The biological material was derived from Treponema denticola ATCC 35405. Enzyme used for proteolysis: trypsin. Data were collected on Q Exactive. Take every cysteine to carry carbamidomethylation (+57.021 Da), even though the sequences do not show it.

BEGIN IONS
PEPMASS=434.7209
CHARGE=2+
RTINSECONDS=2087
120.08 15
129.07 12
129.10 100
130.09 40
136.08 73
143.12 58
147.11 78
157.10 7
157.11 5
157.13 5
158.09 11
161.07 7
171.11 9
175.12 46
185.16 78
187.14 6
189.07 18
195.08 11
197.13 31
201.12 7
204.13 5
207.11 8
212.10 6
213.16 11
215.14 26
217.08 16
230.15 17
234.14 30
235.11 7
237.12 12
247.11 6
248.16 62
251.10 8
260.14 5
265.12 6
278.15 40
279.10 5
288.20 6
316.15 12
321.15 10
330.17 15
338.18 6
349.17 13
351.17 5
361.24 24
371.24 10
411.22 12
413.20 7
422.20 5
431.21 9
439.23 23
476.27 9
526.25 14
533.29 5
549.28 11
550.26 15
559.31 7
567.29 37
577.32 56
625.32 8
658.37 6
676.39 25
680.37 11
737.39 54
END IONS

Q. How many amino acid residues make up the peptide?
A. It contains 7 residues.

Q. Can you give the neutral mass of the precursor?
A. From (m/z − 1.00728) × 2 we get 867.427 Da.

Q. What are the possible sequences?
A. MGIQTYR
Probability correct: 0.99

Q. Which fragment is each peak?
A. y1+ (175.12), y2+ (338.18), y3+ (439.23), y4+ (567.29), y5+ (680.37), y6+ (737.39), b2+ (189.07), y1-H2O+ (157.11), y1-NH3+ (158.09), y2-NH3+ (321.15), y3-NH3+ (422.20), y4-H2O+ (549.28), y4-NH3+ (550.26), a2+ (161.07), immonium Y (136.08)

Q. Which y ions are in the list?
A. y1, y2, y3, y4, y5 and y6.

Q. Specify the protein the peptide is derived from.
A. Glycosyl hydrolase, family 1 (TDE_1882, Q73LI1), residues 63 to 69.